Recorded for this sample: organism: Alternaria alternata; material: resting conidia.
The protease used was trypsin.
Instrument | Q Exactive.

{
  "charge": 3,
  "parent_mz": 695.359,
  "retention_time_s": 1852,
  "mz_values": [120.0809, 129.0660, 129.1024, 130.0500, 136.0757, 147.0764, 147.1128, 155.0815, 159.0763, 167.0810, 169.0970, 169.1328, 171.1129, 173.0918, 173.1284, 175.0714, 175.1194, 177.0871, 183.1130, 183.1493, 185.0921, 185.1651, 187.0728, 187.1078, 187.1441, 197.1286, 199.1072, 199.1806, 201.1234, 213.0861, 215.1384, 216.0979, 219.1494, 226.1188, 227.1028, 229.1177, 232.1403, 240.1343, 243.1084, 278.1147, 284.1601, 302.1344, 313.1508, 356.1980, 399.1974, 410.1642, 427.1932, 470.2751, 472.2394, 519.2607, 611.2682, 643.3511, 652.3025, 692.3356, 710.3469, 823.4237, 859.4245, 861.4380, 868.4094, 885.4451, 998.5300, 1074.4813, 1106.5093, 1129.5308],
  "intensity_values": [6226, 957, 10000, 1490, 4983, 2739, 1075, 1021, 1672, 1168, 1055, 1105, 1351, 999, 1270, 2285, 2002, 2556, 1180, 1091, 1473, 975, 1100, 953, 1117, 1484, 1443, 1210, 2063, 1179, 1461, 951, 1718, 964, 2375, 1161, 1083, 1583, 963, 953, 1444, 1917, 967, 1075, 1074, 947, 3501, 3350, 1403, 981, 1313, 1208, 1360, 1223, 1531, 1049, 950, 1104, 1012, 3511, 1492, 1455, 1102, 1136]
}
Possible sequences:
1) LGANKDTNAIPSQNPSVISSA, probability 0.85
Elemental formula: C87H146N26O33; Theoretical neutral mass: 2083.0546 Da; Cleavage: one end was not made by the enzyme; Order not fixed by the main ion series: L1-G2, A3-N4, K5-A9, P11-S19, S20-A21
Peak annotations: 177.0871 [y2] | 171.1129 [b2] | 356.1980 [b4] | 885.4451 [b9] | 998.5300 [b10] | 159.0763 [y2-H2O] | 399.1974 [b8-NH3++] | 868.4094 [b9-NH3]